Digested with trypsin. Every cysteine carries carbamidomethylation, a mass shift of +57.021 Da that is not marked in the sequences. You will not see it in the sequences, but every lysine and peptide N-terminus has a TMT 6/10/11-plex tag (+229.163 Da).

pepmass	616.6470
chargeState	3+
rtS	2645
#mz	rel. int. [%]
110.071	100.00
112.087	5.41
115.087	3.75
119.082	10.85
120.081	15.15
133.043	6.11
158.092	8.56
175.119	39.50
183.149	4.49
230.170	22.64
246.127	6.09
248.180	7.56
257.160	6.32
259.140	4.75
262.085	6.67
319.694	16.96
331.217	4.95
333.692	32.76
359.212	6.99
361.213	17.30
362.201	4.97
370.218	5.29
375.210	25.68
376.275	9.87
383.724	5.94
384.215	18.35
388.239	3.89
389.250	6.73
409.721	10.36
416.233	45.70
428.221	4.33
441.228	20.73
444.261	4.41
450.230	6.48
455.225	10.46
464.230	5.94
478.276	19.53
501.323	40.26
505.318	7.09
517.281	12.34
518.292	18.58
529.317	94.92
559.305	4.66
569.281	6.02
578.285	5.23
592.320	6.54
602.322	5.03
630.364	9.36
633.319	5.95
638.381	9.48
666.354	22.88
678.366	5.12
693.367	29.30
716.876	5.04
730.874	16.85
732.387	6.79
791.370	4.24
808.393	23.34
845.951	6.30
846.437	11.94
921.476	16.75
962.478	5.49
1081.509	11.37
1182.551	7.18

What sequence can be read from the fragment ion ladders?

Neutral precursor mass: 1846.919 Da, from m/z 616.6470 at charge 3+.

y ions in order from the C-terminus, measured from water plus a proton (19.018):
y1 175.119: +156.101 = R
y ion 478.276: +303.157 = a gap consistent with F + R
y ion 592.320: +114.044 = N
y ion 693.367: +101.047 = T
y ion 808.393: +115.026 = D
y ion 921.476: +113.083 = L/I
y ion 1081.509: +160.033 = C(+57.02)
y ion 1182.551: +101.042 = T
Delta (MH+ - last y): 665.38 = an unassigned stretch

b series, N-terminal residue first, counted from a proton (1.007):
b1 359.212: +358.205 = E with the terminal +229.16
b2 416.233: +57.021 = G
b3 529.317: +113.084 = L/I

Given the precursor mass, the b ion at 529.317 and the y ion at 1182.551 break bonds that are 137.07 apart: H

Partial sequence: EGLHTCLDTN<gap 303.157>R. L stands for leucine or isoleucine, which have the same mass.

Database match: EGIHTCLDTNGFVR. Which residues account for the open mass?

303.157: GFV, 303.158 by calculation
Peptide mass: 1846.920 Da (calculated).

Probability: 99%
What each peak is: imm(H) 110.071 | imm(R-NH3) 112.087 | imm(F) 120.081 | imm(C(cam)) 133.043 | y1-NH3 158.092 | y1 175.119 | cleaved tag 230.170 | y2-NH3 257.160 | int. TC 262.085 | a1 331.217 | b4++ 333.692 | b1 359.212 | b5-H2O++ 375.210 | b5++ 384.215 | a2 388.239 | b2 416.233 | b6-H2O++ 455.225 | b6++ 464.230 | y4 478.276 | a3 501.323 | b3 529.317 | b8-H2O++ 569.281 | b8++ 578.285 | y5 592.320 | y6 693.367 | y7-NH3 791.370 | y7 808.393 | y8 921.476 | y9 1081.509 | y10 1182.551
Further peaks fit a co-eluting peptide: TGELTRTEVDELTR/3 at m/z 617.00, with y3 389.250 | b3 517.281 | y4 518.292 | b4 630.364 | y5 633.319 | y6 732.387 | y8 962.478